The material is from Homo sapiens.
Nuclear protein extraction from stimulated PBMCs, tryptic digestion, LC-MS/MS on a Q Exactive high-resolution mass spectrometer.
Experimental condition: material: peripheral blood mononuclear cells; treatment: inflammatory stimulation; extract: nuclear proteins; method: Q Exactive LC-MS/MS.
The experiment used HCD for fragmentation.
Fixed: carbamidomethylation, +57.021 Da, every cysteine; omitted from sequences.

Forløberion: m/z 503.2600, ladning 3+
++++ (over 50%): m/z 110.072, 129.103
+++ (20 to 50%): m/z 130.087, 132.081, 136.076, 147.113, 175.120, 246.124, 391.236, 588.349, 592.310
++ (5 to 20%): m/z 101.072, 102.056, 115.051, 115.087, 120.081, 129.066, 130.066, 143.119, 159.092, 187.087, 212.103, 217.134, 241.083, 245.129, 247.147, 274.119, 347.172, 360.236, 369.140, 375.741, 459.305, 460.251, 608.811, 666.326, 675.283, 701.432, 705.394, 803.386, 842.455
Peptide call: KYGGPYHIGGSPFK
Estimated confidence: fairly high
Modified residues: none
Precursor error: -2.5 ppm
Matched intensity: 61%
Species: Homo sapiens
Neutral mass: 1506.758 Da
Stretches of unproven order: K1-Y2, G3-Y6, G9-S11, P12-F13
Peaks accounted for:
110.072,imm. H
115.051,internal-GG
120.081,imm. F
129.103,y1-H2O+
130.087,y1-NH3+
136.076,imm. Y
147.113,y1+
212.103,internal-GGP
217.134,internal-PF-CO
245.129,internal-PF
391.236,y3+
592.310,y6+
608.811,y12++
666.326,b6+
705.394,y7+
803.386,b7+
842.455,y8+